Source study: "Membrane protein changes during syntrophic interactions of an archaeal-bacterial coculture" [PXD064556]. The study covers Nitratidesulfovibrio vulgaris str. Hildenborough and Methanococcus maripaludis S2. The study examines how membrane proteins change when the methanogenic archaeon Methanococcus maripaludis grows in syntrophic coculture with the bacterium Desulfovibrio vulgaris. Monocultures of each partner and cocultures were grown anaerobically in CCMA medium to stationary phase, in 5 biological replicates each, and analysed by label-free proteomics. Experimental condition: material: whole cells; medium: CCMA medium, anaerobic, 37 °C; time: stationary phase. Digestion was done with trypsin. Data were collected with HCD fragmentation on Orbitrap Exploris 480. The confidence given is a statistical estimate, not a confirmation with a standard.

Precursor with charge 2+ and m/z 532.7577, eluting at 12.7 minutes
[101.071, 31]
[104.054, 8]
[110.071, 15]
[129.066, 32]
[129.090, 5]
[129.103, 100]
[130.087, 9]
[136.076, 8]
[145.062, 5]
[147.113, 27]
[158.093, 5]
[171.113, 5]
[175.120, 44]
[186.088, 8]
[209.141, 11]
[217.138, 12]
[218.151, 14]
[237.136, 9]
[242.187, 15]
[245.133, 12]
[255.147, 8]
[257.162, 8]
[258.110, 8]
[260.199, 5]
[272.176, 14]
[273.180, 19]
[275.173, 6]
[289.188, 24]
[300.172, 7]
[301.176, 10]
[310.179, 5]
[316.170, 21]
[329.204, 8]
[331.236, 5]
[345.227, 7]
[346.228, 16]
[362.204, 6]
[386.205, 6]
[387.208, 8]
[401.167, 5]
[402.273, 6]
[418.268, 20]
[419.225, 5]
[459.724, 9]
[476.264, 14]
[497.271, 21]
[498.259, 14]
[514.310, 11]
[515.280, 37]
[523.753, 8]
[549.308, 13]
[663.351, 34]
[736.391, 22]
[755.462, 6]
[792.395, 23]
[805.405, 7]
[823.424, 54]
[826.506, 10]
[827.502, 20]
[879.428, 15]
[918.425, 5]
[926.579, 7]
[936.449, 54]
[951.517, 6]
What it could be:
  GAGSENMSALK (confidence 0.99)
Elemental formula: C42H73N13O17S | Theoretical neutral mass: 1063.4968 Da | Error: +3.8 ppm | Bonds covered: 9 of 10 | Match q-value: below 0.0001 | Protein's organism: Methanococcus maripaludis | Observed mass: 1063.501 Da
Peak labels: 147.113 y1 | 260.199 y2 | 331.236 y3 | 418.268 y4 | 549.308 y5 | 663.351 y6 | 792.395 y7 | 879.428 y8 | 936.449 y9 | 129.066 b2 | 186.088 b3 | 129.103 y1-H2O | 130.087 y1-NH3 | 242.187 y2-H2O | 459.724 y9-H2O²⁺ | 101.071 a2 | 158.093 a3 | 523.753 precursor-H2O²⁺ | 104.054 immonium M